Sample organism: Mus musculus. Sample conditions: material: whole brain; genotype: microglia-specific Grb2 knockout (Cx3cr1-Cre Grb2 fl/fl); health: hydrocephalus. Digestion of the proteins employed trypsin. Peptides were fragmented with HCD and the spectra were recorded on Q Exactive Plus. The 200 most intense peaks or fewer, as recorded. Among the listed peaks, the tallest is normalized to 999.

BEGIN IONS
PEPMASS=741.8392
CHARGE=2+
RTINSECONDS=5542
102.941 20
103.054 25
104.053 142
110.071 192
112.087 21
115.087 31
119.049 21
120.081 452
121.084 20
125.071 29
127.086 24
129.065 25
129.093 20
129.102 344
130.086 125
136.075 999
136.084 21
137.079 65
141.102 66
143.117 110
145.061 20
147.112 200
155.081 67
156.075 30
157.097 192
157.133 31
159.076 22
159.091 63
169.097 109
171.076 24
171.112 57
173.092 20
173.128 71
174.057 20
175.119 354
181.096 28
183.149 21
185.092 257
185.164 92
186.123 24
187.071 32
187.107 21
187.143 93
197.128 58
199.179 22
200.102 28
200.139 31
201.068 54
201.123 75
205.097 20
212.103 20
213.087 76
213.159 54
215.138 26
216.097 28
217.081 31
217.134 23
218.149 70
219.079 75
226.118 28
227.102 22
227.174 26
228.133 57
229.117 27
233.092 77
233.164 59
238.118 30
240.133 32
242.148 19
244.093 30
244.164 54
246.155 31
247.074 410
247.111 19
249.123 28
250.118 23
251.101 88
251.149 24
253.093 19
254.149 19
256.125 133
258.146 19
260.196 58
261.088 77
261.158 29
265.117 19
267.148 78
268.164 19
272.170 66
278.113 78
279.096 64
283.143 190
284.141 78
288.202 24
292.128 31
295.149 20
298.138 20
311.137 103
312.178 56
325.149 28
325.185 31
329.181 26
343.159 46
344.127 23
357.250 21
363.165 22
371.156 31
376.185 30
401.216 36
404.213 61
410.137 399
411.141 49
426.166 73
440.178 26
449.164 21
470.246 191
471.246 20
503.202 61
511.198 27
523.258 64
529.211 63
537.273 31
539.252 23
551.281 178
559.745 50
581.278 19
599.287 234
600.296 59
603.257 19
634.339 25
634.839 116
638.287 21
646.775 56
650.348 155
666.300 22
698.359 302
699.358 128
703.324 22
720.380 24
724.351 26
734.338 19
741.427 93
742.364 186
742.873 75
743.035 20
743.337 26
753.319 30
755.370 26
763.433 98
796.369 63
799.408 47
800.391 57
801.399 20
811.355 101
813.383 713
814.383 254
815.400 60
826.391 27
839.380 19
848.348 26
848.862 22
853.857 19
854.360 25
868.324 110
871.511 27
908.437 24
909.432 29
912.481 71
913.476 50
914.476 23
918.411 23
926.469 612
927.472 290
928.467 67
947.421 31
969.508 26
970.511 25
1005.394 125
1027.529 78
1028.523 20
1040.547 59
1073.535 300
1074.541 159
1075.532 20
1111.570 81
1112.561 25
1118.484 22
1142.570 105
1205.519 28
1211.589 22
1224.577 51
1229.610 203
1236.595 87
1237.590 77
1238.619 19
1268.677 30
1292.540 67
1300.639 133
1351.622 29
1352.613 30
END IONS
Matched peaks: imm. M (104.053), imm. H (110.071), imm. R-NH3 (112.087), imm. F (120.081), imm. F 13C (121.084), imm. Y (136.075), imm. Y 13C (137.079), int. SA (159.076), y1 (175.119), int. LD-CO (201.123), int. ES (217.081), a2 (219.079), int. LD (229.117), int. FL-CO (233.164), b2 (247.074), int. DY-CO (251.101), int. FL (261.158), int. DY (279.096), int. YF-CO (283.143), y2-NH3 (295.149), int. YF (311.137), y2 (312.178), int. FLD (376.185), b3 (410.137), b3 13C (411.141), int. DYF (426.166), y4 (470.246), y4 13C (471.246), y9(2+) (537.273), int. DYFL (539.252), y5-H2O (581.278), y5 (599.287), y5 13C (600.296), y6 (698.359), y6 13C (699.358), y7 (813.383), y7 13C (814.383), y8-NH3 (909.432), y8 (926.469), y8 13C (927.472), y8 13C2 (928.467), y9 (1073.535), y9 13C (1074.541), y10 (1236.595), y10 13C (1237.590), y11 (1351.622), y11 13C (1352.613)
ID: MDYFLDVESAHR
Confidence: 99%
Modifications: none
Molecular formula: C65H95N17O21S
Monoisotopic mass: 1481.6609 Da
Mass error: +2.0 ppm
Intensity explained: 49%
Source protein: Phosphatase and actin regulator 1 (Phactr1, Q2M3X8)
Organism: Mus musculus
Precursor neutral mass: 1481.664 Da
Residues the ladder does not order: S9-A10